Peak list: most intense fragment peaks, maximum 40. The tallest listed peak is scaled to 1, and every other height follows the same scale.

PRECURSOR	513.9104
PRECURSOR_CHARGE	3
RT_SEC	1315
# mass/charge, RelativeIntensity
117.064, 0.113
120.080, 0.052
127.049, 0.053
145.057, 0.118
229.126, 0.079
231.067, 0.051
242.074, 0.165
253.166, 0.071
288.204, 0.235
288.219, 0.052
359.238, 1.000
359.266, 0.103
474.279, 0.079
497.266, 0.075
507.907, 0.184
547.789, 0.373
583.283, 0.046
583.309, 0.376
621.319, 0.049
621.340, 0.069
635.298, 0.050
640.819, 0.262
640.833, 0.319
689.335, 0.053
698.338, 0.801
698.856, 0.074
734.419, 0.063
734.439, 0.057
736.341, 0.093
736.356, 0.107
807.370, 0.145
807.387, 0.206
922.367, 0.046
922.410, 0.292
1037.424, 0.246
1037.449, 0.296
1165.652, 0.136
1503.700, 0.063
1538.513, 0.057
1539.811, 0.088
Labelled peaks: y3 +LRA at 359.238 | y5 +FD at 621.340 | y6 +L at 734.419 | y8^2 +CR at 497.266 | y9^2 +T at 547.789 | y10^2 +A at 583.309 | y11^2 +D at 640.819 | y12^2 +D at 698.338 | b2 +GS at 145.057 | y2-17 at 229.126 | y12-18^2 at 689.335 | b2-18 at 127.049 | b3-18 at 242.074 | a2 at 117.064 | precursor-18^3 at 507.907 | imm F at 120.080
Plausible peptides: {"GSDDATCRLFDLRA": "confident"}
Share of listed intensity explained: 56%
Order taken from the database: G1-S2, C7-R8, F10-D11, L12-A14

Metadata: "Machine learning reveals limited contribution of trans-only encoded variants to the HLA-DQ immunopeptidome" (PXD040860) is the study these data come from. Taxon: Homo sapiens. Experimental condition: run type: fraction series; strain: IHW09060; material: HLA-homozygous B lymphoblastoid cells; medium: RPMI with 15% fetal bovine serum and sodium pyruvate; extract: HLA-DQ-bound peptides (SPVL3 antibody affinity eluate); fraction: RP-HPLC fraction 22. Enzyme field: none; sample not digested. Instrument used: TripleTOF 5600.